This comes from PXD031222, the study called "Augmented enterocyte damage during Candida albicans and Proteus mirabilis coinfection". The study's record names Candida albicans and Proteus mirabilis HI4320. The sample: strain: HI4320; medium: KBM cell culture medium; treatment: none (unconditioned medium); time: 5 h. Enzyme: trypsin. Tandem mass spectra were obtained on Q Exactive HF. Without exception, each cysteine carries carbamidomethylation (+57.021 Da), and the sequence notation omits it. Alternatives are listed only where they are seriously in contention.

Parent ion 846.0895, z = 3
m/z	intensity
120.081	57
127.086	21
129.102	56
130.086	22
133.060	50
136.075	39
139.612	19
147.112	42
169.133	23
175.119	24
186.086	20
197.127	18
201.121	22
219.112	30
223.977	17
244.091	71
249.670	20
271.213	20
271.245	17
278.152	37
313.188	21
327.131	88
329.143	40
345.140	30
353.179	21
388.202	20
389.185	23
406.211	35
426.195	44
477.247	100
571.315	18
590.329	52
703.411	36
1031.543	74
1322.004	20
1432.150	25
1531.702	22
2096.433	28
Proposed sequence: DQTVAFLGAGSAGCGIAEQIIAQMK 0.90
Modified residues: only the fixed ones
Calculated mass: 2535.2461 Da
Bond coverage: 9 of 24
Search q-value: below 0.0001
Protein: NAD-dependent malic enzyme (maeA, B4ESY2)
Species: Proteus mirabilis
Measured neutral mass: 2535.247 Da
Order not fixed by the main ion series: D1-Q2, V4-I16, A17-Q19
Peak identities: y1 147.112; y2 278.152; y3 406.211; y4 477.247; y5 590.329; y6 703.411; y9 1031.543; b2 244.091; b3 345.140; y1-H2O 129.102; y1-NH3 130.086; y3-H2O 388.202; y3-NH3 389.185; b3-H2O 327.131; b4-H2O 426.195; int GAG 186.086; int TV 201.121; int AF 219.112; int IAQ 313.188; int AEQ 329.143; F immonium 120.081